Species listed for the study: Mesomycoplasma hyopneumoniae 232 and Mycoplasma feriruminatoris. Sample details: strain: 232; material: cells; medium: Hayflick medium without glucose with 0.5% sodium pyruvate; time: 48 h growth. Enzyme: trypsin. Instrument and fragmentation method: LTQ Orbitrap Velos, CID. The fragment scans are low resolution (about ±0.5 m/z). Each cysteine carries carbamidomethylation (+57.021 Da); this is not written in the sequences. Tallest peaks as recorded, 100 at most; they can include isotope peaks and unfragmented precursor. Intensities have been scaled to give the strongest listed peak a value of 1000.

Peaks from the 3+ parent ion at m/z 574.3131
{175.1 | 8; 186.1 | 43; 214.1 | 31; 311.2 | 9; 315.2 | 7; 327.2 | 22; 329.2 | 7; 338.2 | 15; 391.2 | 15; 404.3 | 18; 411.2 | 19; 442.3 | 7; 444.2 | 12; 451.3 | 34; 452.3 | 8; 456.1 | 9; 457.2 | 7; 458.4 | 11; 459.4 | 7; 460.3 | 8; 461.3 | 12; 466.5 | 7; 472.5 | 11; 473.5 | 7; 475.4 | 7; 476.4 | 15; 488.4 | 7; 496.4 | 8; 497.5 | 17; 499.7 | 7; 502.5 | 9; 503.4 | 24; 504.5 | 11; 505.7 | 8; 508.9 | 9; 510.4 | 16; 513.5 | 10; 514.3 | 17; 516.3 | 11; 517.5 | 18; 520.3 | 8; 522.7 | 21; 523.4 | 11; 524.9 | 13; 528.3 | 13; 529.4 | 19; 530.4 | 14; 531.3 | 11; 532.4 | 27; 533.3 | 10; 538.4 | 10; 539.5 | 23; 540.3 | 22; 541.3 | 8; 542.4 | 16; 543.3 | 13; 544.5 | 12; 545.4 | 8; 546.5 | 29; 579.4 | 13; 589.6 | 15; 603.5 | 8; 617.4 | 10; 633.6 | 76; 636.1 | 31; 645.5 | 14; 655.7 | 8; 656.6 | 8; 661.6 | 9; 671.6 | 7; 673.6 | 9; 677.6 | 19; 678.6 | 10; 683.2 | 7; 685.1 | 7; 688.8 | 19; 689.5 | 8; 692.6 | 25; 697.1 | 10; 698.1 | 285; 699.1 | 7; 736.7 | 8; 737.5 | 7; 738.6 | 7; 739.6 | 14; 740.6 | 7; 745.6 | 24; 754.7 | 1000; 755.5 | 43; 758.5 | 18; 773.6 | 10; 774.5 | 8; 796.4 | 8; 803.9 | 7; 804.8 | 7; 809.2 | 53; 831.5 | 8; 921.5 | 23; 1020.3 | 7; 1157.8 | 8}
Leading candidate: NVIESSREELILYR
Est. probability: 99%
PTMs: none; Elemental formula: C75H125N21O25; Calculated mass: 1719.9155 Da; Mass error: +1.1 ppm; Explained intensity: 60%; Measured neutral mass: 1719.917 Da; Stretches of unproven order: N1-V2, S5-E9, Y13-R14
Identified fragments: 754.7 (y12++), 698.1 (y11++), 633.6 (y10++), 186.1 (a2), 451.3 (y3), 636.1 (b11++), 214.1 (b2), 692.6 (b12++), 503.4 (y12+++), 745.6 (y12-H2O++), 327.2 (b3), 522.7 (b9++), 452.3 (y3 iso1)